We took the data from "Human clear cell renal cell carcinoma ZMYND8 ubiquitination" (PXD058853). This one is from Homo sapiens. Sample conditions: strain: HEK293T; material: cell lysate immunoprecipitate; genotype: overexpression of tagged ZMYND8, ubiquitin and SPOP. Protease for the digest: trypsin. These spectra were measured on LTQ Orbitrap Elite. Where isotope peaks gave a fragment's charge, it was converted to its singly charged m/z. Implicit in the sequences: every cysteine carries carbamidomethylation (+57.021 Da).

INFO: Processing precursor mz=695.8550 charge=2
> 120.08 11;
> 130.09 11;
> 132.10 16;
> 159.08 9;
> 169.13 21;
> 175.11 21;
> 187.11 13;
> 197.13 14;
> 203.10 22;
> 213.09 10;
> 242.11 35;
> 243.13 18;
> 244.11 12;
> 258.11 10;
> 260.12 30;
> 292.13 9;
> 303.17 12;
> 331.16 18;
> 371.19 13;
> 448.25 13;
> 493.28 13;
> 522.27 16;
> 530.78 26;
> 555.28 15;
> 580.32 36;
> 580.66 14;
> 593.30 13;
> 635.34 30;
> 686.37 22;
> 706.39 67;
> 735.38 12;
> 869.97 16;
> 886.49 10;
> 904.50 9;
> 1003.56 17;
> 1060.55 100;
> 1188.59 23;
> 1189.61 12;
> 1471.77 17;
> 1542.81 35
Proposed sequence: TTGAPDITWGMLK (prob. 90%)
PTMs: none
Molecular formula: C62H99N15O19S
Monoisotopic mass: 1389.6962 Da
Matched intensity: 41%
Bond coverage: 5 of 12
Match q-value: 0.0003
From protein: Periphilin-1 (PPHLN1, Q8NEY8)
Protein positions: 402-414
Taxon: Homo sapiens
Residues the ladder does not order: P5-I7, T8-W9, G10-K13
Annotation:
> 120.08 11 = ?;
> 130.09 11 = y1-NH3;
> 132.10 16 = ?;
> 159.08 9 = ?;
> 169.13 21 = ?;
> 175.11 21 = a2;
> 187.11 13 = ?;
> 197.13 14 = ?;
> 203.10 22 = b2;
> 213.09 10 = ?;
> 242.11 35 = b3-H2O;
> 243.13 18 = ?;
> 244.11 12 = ?;
> 258.11 10 = ?;
> 260.12 30 = b3;
> 292.13 9 = ?;
> 303.17 12 = a4;
> 331.16 18 = b4;
> 371.19 13 = ?;
> 448.25 13 = y4;
> 493.28 13 = ?;
> 522.27 16 = y9-NH3^2;
> 530.78 26 = y9^2;
> 555.28 15 = ?;
> 580.32 36 = ?;
> 580.66 14 = ?;
> 593.30 13 = ?;
> 635.34 30 = ?;
> 686.37 22 = ?;
> 706.39 67 = ?;
> 735.38 12 = y6;
> 869.97 16 = ?;
> 886.49 10 = ?;
> 904.50 9 = ?;
> 1003.56 17 = ?;
> 1060.55 100 = y9;
> 1188.59 23 = y11;
> 1189.61 12 = ?;
> 1471.77 17 = ?;
> 1542.81 35 = ?